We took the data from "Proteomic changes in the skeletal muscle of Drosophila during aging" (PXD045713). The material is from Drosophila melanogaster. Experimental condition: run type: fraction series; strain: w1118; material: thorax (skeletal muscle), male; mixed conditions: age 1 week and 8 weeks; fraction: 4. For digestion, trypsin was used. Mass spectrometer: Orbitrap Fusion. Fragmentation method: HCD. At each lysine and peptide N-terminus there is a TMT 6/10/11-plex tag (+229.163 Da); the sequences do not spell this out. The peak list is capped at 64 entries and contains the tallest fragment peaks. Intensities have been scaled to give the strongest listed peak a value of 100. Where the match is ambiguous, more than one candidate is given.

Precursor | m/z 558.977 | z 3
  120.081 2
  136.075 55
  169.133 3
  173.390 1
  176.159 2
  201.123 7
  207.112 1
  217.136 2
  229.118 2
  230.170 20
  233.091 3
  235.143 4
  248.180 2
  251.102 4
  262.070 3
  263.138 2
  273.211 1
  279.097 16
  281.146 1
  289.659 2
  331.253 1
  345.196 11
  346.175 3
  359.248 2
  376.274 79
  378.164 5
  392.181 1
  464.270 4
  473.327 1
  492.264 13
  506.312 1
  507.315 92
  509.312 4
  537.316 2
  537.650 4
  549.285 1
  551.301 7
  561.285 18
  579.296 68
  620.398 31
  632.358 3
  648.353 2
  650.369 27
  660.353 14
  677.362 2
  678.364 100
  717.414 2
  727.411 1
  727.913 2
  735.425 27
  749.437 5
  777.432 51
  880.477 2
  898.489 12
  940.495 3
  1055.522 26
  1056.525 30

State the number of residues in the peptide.
A total of 10 residues.

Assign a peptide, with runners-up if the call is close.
{"DFSVVYDLMK": "99%"}

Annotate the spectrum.
120.081,imm(F)
136.075,imm(Y)
201.123,internal DL-CO
229.118,internal DL
230.170,tag ion
235.143,internal VY-CO
251.102,internal YD-CO
263.138,internal VY
279.097,internal YD
345.196,b1
359.248,y1-NH3
376.274,y1
378.164,internal VYD
392.181,internal YDL
464.270,a2
492.264,b2
507.315,y2
551.301,a3
561.285,b3-H2O
579.296,b3
620.398,y3
650.369,a4
660.353,b4-H2O
678.364,b4
717.414,y4-H2O
735.425,y4
749.437,a5
777.432,b5
880.477,y5-H2O
898.489,y5
940.495,b6
1055.522,b7
1056.525,b7 isotope

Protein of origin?
3-hydroxyisobutyrate dehydrogenase, mitochondrial (Hibadh, Q9V8M5), residues 309 to 318 (other genes whose proteins hold it: 1).

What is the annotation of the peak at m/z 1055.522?
That's b7 at m/z 1055.522, in other words the first 7 residues (DFSVVYD), charge 1+.